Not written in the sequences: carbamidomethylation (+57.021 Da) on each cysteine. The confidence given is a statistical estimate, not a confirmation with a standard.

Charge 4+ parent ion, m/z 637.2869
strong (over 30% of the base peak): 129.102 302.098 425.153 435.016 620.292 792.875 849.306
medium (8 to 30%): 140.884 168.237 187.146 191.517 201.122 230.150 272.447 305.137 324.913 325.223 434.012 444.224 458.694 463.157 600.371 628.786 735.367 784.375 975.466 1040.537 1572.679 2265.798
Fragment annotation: y5 600.371; y9 1040.537; y13 2+ 735.367; y14 2+ 792.875; b2 230.150; b8 849.306; b8 2+ 425.153; y1-H2O 129.102; y14-NH3 2+ 784.375; internal PVK 325.223
Peptide call: TKCDGGDDIDDVQSHSTDEPVKK
Posterior probability: 90%
Theoretical neutral mass: 2545.1238 Da
Mass error: -2.1 ppm
Intensity explained: 52%
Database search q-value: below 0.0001

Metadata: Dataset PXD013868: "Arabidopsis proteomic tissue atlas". Sample from Arabidopsis thaliana. Sample details: strain: Columbia-0; genotype: wild type. Proteins were cut into peptides with trypsin. Precursors were fragmented using HCD; instrument: Q Exactive HF.